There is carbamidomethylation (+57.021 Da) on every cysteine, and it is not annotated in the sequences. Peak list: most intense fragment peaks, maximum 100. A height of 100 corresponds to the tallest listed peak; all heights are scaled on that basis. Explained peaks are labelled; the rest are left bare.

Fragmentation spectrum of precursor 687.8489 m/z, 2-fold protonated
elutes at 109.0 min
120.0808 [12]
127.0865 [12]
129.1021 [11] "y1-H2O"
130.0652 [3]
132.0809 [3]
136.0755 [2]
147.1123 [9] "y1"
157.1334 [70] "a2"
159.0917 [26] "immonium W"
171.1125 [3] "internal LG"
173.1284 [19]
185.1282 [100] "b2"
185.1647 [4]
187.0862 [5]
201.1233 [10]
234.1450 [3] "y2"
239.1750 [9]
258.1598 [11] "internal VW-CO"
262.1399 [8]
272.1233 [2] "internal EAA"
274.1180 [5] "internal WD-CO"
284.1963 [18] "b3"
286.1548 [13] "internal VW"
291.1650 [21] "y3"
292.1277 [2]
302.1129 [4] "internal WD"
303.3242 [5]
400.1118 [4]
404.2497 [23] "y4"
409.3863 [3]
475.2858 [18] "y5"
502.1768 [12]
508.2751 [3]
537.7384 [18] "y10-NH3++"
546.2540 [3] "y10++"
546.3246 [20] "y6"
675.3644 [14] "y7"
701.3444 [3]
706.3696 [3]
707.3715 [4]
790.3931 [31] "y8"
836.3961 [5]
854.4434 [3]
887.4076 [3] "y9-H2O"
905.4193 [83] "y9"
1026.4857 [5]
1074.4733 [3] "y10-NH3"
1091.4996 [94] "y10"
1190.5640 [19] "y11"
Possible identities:
1. ALVWDDEAALGSK (prob. 99%)
Mods: none
Calculated monoisotopic mass: 1373.6827 Da
Precursor error: +0.4 ppm
Share of listed intensity explained: 82%
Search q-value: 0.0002
Protein: Elongation factor G (fusA, B9L7K0)
Position in protein: 183-195

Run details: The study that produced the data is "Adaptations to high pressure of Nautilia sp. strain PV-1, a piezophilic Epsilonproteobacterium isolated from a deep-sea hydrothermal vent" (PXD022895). The sample under study is from Nautilia sp. PV-1. Enzyme used for proteolysis: trypsin. Recorded on Q Exactive HF.